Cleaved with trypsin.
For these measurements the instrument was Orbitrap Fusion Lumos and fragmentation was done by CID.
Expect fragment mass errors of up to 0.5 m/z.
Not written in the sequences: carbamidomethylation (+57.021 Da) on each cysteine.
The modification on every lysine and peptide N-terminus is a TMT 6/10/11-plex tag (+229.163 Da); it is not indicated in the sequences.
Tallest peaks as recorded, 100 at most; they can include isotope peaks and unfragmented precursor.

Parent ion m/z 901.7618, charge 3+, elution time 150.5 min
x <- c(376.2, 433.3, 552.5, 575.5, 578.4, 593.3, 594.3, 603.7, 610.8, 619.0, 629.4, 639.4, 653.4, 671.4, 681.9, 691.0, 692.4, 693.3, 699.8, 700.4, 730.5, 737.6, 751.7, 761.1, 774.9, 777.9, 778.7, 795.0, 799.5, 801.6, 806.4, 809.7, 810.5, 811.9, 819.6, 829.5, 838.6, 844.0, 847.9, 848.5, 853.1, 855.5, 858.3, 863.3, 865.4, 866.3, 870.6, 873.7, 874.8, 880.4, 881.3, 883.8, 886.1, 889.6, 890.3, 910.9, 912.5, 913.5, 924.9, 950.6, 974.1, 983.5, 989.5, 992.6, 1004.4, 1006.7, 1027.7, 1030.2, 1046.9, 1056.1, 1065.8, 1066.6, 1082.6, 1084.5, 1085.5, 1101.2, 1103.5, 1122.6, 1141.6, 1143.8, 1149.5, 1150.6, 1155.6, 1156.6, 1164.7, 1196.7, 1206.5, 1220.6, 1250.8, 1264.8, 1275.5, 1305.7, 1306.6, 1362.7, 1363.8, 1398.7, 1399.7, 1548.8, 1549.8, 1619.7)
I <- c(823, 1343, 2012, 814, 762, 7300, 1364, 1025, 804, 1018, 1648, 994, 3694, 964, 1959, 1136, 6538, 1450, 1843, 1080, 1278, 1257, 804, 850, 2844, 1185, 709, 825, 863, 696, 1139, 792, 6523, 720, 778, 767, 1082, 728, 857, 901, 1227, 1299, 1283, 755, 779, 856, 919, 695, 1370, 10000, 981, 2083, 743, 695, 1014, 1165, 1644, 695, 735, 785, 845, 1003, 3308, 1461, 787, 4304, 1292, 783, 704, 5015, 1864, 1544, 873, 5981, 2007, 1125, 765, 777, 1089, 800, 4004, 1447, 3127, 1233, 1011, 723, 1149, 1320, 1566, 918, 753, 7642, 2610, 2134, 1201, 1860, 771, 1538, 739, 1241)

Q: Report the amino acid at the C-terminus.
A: K = lysine.

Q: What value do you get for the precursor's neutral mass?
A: Computed: 2702.264 Da. Method: (m/z − 1.00728) × 3.

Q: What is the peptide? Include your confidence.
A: QGDVTCVCGVGWAGDGYVCGK
Match confidence: firm

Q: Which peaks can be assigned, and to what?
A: 376.2 y1, 433.3 y2, 578.4 y9^2+, 593.3 y3, 594.3 y3 isotope, 629.4 b4, 653.4 b10^2+, 671.4 y10^2+, 681.9 b11^2+, 691.0 y11-H2O^2+, 692.4 y4, 693.3 y4 isotope, 699.8 y11^2+, 730.5 b5, 774.9 b12^2+, 777.9 y13^2+, 801.6 b13-H2O^2+, 810.5 b13^2+, 855.5 y5, 858.3 y14^2+, 912.5 y6, 913.5 y6 isotope, 924.9 b16^2+, 989.5 b7, 1006.7 b17^2+, 1046.9 b18-H2O^2+, 1056.1 b18^2+, 1084.5 y8, 1085.5 y8 isotope, 1149.5 b8, 1150.6 b8 isotope, 1155.6 y9, 1156.6 y9 isotope, 1164.7 b20^2+ or y20-H2O^2+, 1206.5 b9, 1305.7 b10, 1306.6 b10 isotope, 1362.7 b11, 1363.8 b11 isotope, 1398.7 y11, 1399.7 y11 isotope, 1548.8 b12, 1549.8 b12 isotope, 1619.7 b13

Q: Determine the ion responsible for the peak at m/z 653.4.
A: The ion b10^2+ gives the peak at m/z 653.4; it corresponds to the first 10 residues (QGDVTCVCGV), charge 2+.

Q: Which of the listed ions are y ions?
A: y1, y2, y3, y4, y5, y6, y8, y9, y10, y11, y13 and y14.

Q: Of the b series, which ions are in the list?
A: b4, b5, b7, b8, b9, b10, b11, b12, b13, b16, b17 and b18.